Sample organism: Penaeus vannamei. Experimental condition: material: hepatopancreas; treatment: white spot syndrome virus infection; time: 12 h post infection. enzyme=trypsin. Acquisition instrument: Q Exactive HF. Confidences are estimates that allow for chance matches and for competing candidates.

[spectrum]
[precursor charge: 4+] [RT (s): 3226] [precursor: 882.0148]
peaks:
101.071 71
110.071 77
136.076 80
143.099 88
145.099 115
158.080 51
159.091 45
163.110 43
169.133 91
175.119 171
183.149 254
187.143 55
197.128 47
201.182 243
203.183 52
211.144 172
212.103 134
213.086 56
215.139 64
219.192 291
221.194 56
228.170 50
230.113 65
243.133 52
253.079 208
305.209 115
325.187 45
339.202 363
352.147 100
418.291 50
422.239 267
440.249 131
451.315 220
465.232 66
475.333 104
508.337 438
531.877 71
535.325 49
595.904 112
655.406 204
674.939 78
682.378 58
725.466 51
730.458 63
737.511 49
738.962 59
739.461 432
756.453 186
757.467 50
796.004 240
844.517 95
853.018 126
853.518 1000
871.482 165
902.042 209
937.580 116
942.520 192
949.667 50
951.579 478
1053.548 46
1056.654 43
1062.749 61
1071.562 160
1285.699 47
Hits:
- [+304.2054]-K[+304.2054]LVIQGTEIDPVPIQTLEADTFGK[+304.2054] (prob. 99%)
PTMs: an iTRAQ 8-plex tag on the N-terminus, an iTRAQ 8-plex tag on K1 and an iTRAQ 8-plex tag on K24
Chemical formula: C139[13C]21H266N37[15N]3O47
Calculated mass: 3524.0270 Da
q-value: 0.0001
Residues the ladder does not order: L2-V3, G6-T7, P13-I14, T16-L17
Marked peaks:
y1: 451.315
y2: 508.337
y3: 655.406
y4: 756.453
y5: 871.482
y6: 942.520
y7: 1071.562
y9: 1285.699
b1: 737.511
b3: 949.667
b3^2: 475.333
b4: 1062.749
b4^2: 531.877
b5^2: 595.904
b7^2: 674.939
b8^2: 739.461
b9^2: 796.004
b10^2: 853.518
b11^2: 902.042
b12^2: 951.579
b14^2: 1056.654
y7-18: 1053.548
b8-18^2: 730.458
b10-18^2: 844.517
internal PV-28: 169.133
internal PI-28: 183.149
internal TL-28: 187.143
internal PV: 197.128
internal PI: 211.144
internal QT-18: 212.103
internal DP: 213.086
internal TL: 215.139
internal QT: 230.113
internal EI: 243.133
internal PIQ: 339.202
internal PIQT: 440.249
internal PVPIQ: 535.325
internal PIQTLE: 682.378
imm(Q): 101.071